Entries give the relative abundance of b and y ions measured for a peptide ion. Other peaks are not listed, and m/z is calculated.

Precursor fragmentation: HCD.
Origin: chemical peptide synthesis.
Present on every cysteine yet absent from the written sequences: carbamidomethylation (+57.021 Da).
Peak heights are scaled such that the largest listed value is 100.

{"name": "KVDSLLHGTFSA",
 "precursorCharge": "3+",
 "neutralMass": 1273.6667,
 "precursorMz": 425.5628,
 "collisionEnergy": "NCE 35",
 "mz_array": [177.087,228.171,272.160,343.198,397.232,425.743,430.230,476.267,543.314,549.801,656.398,793.457,850.478,951.526],
 "intensity_array": [85,16,11,21,65,100,12,100,17,7,62,11,4,3],
 "ion": ["y2","b2","b5(2+)","b3","b7(2+)","b8(2+)","b4","b9(2+)","b5","b10(2+)","b6","b7","b8","b9"]}

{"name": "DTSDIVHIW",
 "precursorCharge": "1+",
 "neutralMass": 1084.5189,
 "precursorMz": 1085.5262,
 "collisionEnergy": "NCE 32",
 "mz_array": [205.097,217.082,304.114,318.181,419.141,455.240,532.225,554.309,631.293,667.393,768.352,881.436,970.499],
 "intensity_array": [2,7,3,7,43,49,45,8,35,2,100,36,2],
 "ion": ["y1","b2","b3","y2","b4","y3","b5","y4","b6","y5","b7","b8","y8"]}

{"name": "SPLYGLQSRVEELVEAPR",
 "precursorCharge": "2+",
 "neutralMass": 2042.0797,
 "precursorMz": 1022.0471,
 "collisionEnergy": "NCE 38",
 "mz_array": [175.119,185.092,272.172,298.176,343.209,461.239,472.251,518.261,571.320,631.345,642.849,680.349,684.404,736.891,759.404,763.420,813.446,846.436,942.489,978.531,1002.537,1041.557,1230.648,1359.690,1472.774,1571.843,1700.885,1771.922],
 "intensity_array": [54,45,41,46,100,10,20,12,11,9,7,20,29,6,8,6,23,7,17,7,10,21,17,25,8,6,30,6],
 "ion": ["y1","b2","y2","b3","y3","b4","y4","b5","y5","b6","y11(2+)","b12(2+)","y6","b13(2+)","b7","y13(2+)","y7","b8","y8","y17(2+)","b9","y9","b11","b12","b13","b14","b15","b16"]}

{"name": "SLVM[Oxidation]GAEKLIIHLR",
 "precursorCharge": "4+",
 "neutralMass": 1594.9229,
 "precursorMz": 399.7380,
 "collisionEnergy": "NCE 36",
 "mz_array": [175.119,201.123,213.135,269.677,288.203,326.219,382.761,383.908,425.262,432.920,446.808,511.329,538.346,546.848,575.359,648.876,651.430,764.514,892.609,1021.652,1092.689,1149.710],
 "intensity_array": [41,20,17,8,29,4,4,1,76,1,8,3,100,3,12,8,90,74,22,9,1,3],
 "ion": ["y1","b2","y3(2+)","y4(2+)","y2","y5(2+)","y6(2+)","y10(3+)","y3","y11(3+)","y7(2+)","y8(2+)","y4","y9(2+)","y10(2+)","y11(2+)","y5","y6","y7","y8","y9","y10"]}

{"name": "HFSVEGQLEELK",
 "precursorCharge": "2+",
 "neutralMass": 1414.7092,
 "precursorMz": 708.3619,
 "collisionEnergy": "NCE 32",
 "mz_array": [147.113,260.197,285.135,329.153,372.167,389.239,393.182,449.725,471.235,514.246,518.282,578.767,600.278,631.366,657.299,759.425,785.358,816.446,898.442,945.489,1027.484,1044.557,1131.589,1156.527,1269.611,1278.658],
 "intensity_array": [17,20,100,1,13,8,3,5,6,2,11,1,10,10,3,2,19,19,11,19,11,10,74,19,4,30],
 "ion": ["y1","y2","b2","b6(2+)","b3","y3","b7(2+)","b8(2+)","b4","b9(2+)","y4","b10(2+)","b5","y5","b6","y6","b7","y7","b8","y8","b9","y9","y10","b10","b11","y11"]}

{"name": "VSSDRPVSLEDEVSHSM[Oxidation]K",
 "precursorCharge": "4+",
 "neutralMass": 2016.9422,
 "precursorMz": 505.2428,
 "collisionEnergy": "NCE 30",
 "mz_array": [147.113,187.108,259.623,294.148,303.139,352.673,381.180,417.195,474.708,518.239,539.229,543.935,595.772,605.271,611.288,639.288,640.299,642.321,704.340,833.382,948.409,1077.452],
 "intensity_array": [18,24,3,2,6,10,13,6,15,12,9,3,3,46,53,7,100,27,18,8,18,9],
 "ion": ["y1","b2","y4(2+)","y2","y5(2+)","y6(2+)","y3","y7(2+)","y8(2+)","y4","y9(2+)","y14(3+)","y10(2+)","y5","y16(3+)","y11(2+)","y17(3+)","b6","y6","y7","y8","y9"]}

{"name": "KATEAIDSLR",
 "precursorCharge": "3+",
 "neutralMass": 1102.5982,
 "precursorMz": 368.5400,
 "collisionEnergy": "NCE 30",
 "mz_array": [175.119,200.139,288.203,301.187,365.193,375.235,430.230,465.251,488.259,490.262,501.267,603.346,614.351,674.383],
 "intensity_array": [37,6,11,3,2,47,11,4,1,100,35,9,1,1],
 "ion": ["y1","b2","y2","b3","b7(2+)","y3","b4","b9(2+)","y9(2+)","y4","b5","y5","b6","y6"]}

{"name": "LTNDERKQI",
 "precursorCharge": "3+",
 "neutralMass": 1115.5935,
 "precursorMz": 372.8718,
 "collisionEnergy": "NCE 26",
 "mz_array": [132.102,215.139,260.160,272.682,337.203,388.255,394.717,444.209,451.738,493.257,502.262,544.357,673.399,788.426,902.469],
 "intensity_array": [3,6,2,1,9,1,5,1,32,8,100,3,5,12,2],
 "ion": ["y1","b2","y2","y4(2+)","y5(2+)","y3","y6(2+)","b4","y7(2+)","b8(2+)","y8(2+)","y4","y5","y6","y7"]}

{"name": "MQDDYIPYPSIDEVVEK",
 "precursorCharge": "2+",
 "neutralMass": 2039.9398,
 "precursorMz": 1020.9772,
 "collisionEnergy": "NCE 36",
 "mz_array": [147.113,260.106,276.155,375.133,375.224,474.292,490.160,508.269,603.335,653.224,718.362,766.308,831.446,918.478,1015.531,1178.594,1275.647,1388.731],
 "intensity_array": [7,66,15,34,16,23,56,2,26,20,24,4,9,6,100,9,91,4],
 "ion": ["y1","b2","y2","b3","y3","y4","b4","y9(2+)","y5","b5","y6","b6","y7","y8","y9","y10","y11","y12"]}

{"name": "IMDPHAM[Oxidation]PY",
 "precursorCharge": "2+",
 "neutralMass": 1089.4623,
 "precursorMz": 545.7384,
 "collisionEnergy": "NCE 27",
 "mz_array": [182.081,245.132,279.134,360.159,366.163,406.675,426.169,457.212,489.196,497.206,594.270,634.265,665.308,731.318,812.343,846.345,977.386],
 "intensity_array": [4,23,65,14,1,6,5,1,3,2,3,16,7,100,40,54,39],
 "ion": ["y1","b2","y2","b3","y6(2+)","b7(2+)","y3","b4","y8(2+)","y4","b5","y5","b6","y6","b7","y7","y8"]}